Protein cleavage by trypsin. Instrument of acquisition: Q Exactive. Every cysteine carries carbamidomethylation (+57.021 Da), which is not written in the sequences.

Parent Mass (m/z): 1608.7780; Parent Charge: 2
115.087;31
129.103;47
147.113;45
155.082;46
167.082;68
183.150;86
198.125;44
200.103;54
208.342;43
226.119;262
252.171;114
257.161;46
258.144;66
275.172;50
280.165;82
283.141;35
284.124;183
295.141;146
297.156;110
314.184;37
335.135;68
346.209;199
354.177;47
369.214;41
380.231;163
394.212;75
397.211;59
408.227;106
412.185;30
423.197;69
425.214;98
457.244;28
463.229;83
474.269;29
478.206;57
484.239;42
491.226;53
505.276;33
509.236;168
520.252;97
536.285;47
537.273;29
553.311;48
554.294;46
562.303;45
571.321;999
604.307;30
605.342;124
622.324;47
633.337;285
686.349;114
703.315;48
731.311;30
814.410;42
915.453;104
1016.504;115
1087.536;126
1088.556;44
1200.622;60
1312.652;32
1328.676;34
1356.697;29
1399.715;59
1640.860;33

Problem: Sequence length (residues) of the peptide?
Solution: The peptide has 32 residues.

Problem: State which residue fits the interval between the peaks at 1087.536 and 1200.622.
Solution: The match is leucine or isoleucine (L/I): gap 113.086, residue mass 113.084.

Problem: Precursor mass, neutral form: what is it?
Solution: From (m/z − 1.00728) × 2 we get 3215.541 Da.

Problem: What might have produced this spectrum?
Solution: GAS[+79.9663]PIPGAPADLSAGSFLQAQLATTQDPQAQK (prob. 0.95)

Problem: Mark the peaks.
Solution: 129.103 is y_1-H2O | 147.113 is y_1 | 155.082 is int. PG | 198.125 is int. PQ-CO | 200.103 is int. QA | 226.119 is int. PQ | 257.161 is y_2-H2O | 258.144 is y_2-NH3 | 275.172 is y_2 | 284.124 is int. PAD | 295.141 is b_4-H3PO4 | 297.156 is int. PQA | 346.209 is y_3 | 394.212 is int. PGAPA | 397.211 is int. PADL | 408.227 is b_5-H3PO4 | 412.185 is int. DPQA | 425.214 is int. PQAQ | 457.244 is y_4-NH3 | 474.269 is y_4 | 484.239 is int. PADLS | 505.276 is b_6-H3PO4 | 509.236 is int. PGAPAD | 554.294 is y_5-NH3 | 562.303 is b_7-H3PO4 | 571.321 is y_5 | 633.337 is b_8-H3PO4 | 686.349 is y_6 | 703.315 is a_8 | 731.311 is b_8 | 814.410 is y_7 | 915.453 is y_8 | 1016.504 is y_9 | 1087.536 is y_10 | 1200.622 is y_11 | 1328.676 is y_12 | 1399.715 is y_13 | 1640.860 is y_15